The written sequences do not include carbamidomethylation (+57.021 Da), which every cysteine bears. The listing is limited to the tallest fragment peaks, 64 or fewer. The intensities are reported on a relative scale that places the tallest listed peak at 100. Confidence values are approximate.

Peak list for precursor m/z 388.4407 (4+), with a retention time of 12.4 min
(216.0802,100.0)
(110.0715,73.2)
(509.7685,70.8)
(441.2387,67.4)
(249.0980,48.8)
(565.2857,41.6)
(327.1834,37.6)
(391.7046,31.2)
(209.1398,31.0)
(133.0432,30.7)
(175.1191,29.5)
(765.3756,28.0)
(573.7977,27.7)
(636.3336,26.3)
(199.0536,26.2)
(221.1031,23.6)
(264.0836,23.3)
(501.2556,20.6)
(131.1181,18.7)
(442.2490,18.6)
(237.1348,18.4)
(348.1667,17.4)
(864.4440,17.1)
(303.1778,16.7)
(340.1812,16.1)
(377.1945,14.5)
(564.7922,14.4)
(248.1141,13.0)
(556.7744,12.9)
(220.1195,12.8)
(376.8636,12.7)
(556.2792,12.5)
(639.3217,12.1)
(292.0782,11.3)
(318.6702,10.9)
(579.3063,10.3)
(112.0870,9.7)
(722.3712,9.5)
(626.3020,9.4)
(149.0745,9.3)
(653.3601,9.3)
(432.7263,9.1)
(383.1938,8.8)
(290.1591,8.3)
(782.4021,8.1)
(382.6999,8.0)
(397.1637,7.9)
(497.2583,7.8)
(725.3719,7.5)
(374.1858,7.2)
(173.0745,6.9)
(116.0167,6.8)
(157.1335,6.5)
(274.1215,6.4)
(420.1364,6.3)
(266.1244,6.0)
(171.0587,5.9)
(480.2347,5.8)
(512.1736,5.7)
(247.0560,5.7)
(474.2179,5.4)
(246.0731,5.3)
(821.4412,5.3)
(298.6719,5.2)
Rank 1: LCMQHVEGHRQR [0.99]
Modified residues: only the fixed ones; Monoisotopic mass: 1549.7354 Da; Mass error: -1.1 ppm; Share of listed intensity explained: 65%; Neutral mass: 1549.734 Da; Order not shown by the fragments: L1-C2, H9-R10
Peak identities: y1 at 175.12; y2 at 303.18; y4^2 at 298.67; y5 at 653.36; y5^2 at 327.18; y6 at 782.40; y6^2 at 391.70; y7^2 at 441.24; y8^2 at 509.77; y8^3 at 340.18; y9^2 at 573.80; y10^2 at 639.32; b2 at 274.12; y3-NH3 at 442.25; y4-NH3 at 579.31; y4-NH3^2 at 290.16; y5-NH3 at 636.33; y5-NH3^2 at 318.67; y6-NH3 at 765.38; y6-H2O^2 at 382.70; y6-NH3^2 at 383.19; y7-NH3 at 864.44; y7-NH3^2 at 432.73; y8-NH3^2 at 501.26; y9-H2O^2 at 564.79; y9-NH3^2 at 565.29; internal HV-CO at 209.14; internal HV at 237.13; internal CM-CO at 264.08; internal QH at 266.12; internal CM at 292.08; internal MQH at 397.16; internal CMQ at 420.14; internal EGHR at 480.23; immonium H at 110.07; immonium R-NH3 at 112.09; immonium C(cam) at 133.04

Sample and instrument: Conditions of this sample: run type: standard. The technique used to fragment the peptides was HCD. Source: synthetic peptides.